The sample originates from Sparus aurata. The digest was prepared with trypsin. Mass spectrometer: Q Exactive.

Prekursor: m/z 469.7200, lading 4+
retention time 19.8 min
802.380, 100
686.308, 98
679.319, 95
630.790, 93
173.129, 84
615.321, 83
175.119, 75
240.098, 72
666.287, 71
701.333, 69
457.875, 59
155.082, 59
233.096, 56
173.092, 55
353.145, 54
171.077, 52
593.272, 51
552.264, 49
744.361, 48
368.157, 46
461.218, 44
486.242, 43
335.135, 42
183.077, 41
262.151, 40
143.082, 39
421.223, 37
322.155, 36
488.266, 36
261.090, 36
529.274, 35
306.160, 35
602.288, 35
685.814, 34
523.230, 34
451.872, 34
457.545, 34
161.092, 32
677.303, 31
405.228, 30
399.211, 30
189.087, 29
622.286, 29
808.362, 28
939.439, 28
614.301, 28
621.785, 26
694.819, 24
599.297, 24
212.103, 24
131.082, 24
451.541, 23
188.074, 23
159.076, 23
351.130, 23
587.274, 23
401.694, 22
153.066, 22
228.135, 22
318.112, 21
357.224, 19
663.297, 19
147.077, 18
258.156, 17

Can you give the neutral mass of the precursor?
1874.851 Da, which is the difference m/z − 1.00728 multiplied by 4.

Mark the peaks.
  173.092 a(2)
  175.119 y(1)
  183.077 b(2)-H2O
  262.151 y(2)
  399.211 y(3)
  401.694 y(7) 2+
  461.218 y(8)-H2O 2+
  486.242 y(4)
  587.274 y(10) 2+
  614.301 y(5)
  621.785 y(11)-H2O 2+
  622.286 y(11)-H2O 2+ isotope
  630.790 y(11) 2+
  685.814 y(12)-H2O 2+
  694.819 y(12) 2+
  701.333 y(6)
  802.380 y(7)
  939.439 y(8)

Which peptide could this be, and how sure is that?
EASTVQSSFHTSQSHSR
Assignment confidence: 0.99